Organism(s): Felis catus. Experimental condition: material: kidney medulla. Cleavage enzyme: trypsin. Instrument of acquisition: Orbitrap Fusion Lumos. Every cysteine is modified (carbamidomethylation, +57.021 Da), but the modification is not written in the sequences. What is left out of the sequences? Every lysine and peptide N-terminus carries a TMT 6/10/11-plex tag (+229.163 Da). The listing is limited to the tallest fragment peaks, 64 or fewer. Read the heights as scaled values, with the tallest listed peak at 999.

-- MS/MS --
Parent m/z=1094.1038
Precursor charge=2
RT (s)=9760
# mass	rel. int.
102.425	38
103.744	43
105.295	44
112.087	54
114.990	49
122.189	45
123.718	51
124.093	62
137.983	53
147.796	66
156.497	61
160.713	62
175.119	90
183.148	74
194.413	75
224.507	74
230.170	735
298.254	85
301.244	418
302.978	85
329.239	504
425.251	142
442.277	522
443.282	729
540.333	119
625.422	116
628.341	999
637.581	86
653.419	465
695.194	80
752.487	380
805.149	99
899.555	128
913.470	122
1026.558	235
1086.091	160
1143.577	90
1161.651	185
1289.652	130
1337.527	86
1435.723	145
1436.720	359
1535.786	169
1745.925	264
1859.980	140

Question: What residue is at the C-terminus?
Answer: Arginine [R].

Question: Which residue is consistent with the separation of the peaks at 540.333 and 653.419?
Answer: The separation is 113.086, consistent with leucine or isoleucine (L/I) at residue mass 113.084.

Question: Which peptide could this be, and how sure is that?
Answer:
#1 VNPIVFFDIAVDGEPLGR 99%

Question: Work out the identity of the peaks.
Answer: 175.12 is y1 | 442.28 is y4 | 628.34 is y6 | 913.47 is y9 | 1026.56 is y10 | 1435.72 is y13 | 329.24 is b1 | 443.28 is b2 | 540.33 is b3 | 653.42 is b4 | 752.49 is b5 | 899.56 is b6 | 1161.65 is b8 | 1745.93 is b14 | 425.25 is y4-17 | 301.24 is a1 | 625.42 is a4 | 112.09 is R-17 immonium | 230.17 is intact tag

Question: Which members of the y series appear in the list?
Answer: y1, y4, y6, y9, y10 and y13.

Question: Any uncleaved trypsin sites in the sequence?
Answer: No missed sites.

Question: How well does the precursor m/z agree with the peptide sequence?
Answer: Theoretical m/z = 1094.1042, thus error = -0.4 ppm.